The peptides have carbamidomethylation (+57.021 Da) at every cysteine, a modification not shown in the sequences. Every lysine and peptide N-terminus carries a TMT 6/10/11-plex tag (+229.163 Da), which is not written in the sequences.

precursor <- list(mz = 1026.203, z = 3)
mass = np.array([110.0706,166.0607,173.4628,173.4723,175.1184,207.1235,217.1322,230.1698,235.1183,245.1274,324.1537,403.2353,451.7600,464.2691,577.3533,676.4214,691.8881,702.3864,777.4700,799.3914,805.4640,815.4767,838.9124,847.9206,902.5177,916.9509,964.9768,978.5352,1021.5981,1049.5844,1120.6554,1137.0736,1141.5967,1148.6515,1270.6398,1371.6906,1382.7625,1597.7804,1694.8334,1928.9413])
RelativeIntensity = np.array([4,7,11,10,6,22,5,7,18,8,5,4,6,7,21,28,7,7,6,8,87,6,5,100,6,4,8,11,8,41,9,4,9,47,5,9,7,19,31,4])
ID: SFLVEPFVPHPPETEYYININSVR (confident, 99%)
Chemical formula: C142[13C]4H215N32[15N]O40; Theoretical neutral mass: 3075.5909 Da; Bonds covered: 16 of 23; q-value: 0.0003; From protein: ATP citrate synthase (CTHT_0015970, G0S248); Organism: Chaetomium thermophilum; Measured neutral mass: 3075.587 Da
Assignments:
847.9206: y14(2+)
805.4640: b5
1148.6515: b8
1049.5844: b7
1694.8334: y14
676.4214: b4
207.1235: internal-PH-CO
577.3533: b3
1597.7804: y13
235.1183: internal-PH
978.5352: y8
1120.6554: a8
1141.5967: y9
1371.6906: y11
799.3914: y13(2+)
964.9768: y16(2+)
245.1274: internal-PF
464.2691: b2
702.3864: y6
1382.7625: b10
230.1698: cleaved tag
691.8881: b10(2+)
815.4767: y7
902.5177: b6
777.4700: a5
175.1184: y1
217.1322: internal-PF-CO
324.1537: internal-PPE
838.9124: y14-H2O(2+)
1270.6398: y10
1928.9413: y16
110.0706: imm H

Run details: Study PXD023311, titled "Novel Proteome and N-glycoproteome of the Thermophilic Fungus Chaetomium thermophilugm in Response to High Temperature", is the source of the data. Sample from Thermochaetoides thermophila. Experimental condition: strain: CGMCC 3.17990; material: mycelium; medium: CCM medium; time: 3 days growth; temperature: 30, 50 and 55 °C mixed in one TMT set; fraction: 11. The proteins were cleaved with trypsin. Spectra were recorded on Q Exactive Plus using HCD fragmentation.